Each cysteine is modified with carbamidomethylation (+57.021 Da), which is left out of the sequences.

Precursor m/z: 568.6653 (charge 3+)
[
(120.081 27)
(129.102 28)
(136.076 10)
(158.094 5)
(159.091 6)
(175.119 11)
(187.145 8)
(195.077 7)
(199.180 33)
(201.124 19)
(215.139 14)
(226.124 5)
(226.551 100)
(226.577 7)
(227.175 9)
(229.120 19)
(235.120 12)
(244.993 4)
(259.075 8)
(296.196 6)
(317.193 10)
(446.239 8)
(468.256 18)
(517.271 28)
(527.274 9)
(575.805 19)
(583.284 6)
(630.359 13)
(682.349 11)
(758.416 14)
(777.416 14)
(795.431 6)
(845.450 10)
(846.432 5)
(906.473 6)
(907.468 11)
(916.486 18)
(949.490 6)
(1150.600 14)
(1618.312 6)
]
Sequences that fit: {"LLTLLPHASPQGSTLR": "strong, 90%"}
Mods: none | Chemical formula: C76H130N22O22 | Monoisotopic mass: 1702.9730 Da | Bonds covered: 7 of 15 | Protein: NADPH:adrenodoxin oxidoreductase, mitochondrial (FOMPIDRAFT_1079005, S8E3G4) | Residues: 22-37 | Observed mass: 1702.974 Da
Assignments:
a2	199.180
y11++	575.805
y9	916.486
y7	758.416
y11	1150.600
y1	175.119
y8	845.450
y10++	527.274
b2	227.175
y1-NH3	158.094
Likely also present: QM[Oxidation]VEYKEFLAEAAR (3+), giving y3 317.193, y4 446.239, y5 517.271, y6 630.359, y8 906.473

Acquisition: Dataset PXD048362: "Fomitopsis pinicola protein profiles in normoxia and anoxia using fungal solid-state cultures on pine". The sample originates from Fomitopsis pinicola. The proteins were cleaved with trypsin. Instrument = Orbitrap Exploris 480.